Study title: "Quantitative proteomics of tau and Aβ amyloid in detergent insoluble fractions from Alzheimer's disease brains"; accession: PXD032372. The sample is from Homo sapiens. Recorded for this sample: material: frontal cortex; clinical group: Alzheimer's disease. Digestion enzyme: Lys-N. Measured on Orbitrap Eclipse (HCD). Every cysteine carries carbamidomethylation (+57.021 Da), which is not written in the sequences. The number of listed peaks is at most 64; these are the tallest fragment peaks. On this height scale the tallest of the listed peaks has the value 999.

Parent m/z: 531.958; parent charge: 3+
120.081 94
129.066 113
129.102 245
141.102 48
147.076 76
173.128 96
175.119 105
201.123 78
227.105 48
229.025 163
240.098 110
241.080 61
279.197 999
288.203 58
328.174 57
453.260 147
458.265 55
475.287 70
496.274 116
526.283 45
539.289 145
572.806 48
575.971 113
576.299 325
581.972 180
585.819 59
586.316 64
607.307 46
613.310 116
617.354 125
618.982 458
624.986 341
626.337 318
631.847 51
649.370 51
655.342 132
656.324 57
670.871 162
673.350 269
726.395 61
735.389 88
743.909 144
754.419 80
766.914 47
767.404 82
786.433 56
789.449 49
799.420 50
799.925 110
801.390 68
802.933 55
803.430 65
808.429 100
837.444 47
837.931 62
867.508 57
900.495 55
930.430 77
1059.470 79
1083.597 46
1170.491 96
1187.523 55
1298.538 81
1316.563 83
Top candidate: KDVPASELHELLSR
Estimated confidence: high, 90%
PTMs: none; Calculated monoisotopic mass: 1592.8522 Da; Share of listed intensity explained: 11%; Bonds covered: 6 of 13; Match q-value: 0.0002; Source protein: Serine/threonine-protein phosphatase 2A 56 kDa regulatory subunit beta isoform (PPP2R5B, Q15173); Residues: 66-79; Observed mass: 1592.852 Da; Order taken from the database: K1-V3, P4-A5, S6-E7, E10-S13
Ion assignments:
y_1: 175.119
b_2-NH3: 227.105
precursor-NH3+++: 526.283
y_5: 617.354
y_11++: 626.337
y_6: 754.419
y_7: 867.508
y_9: 1083.597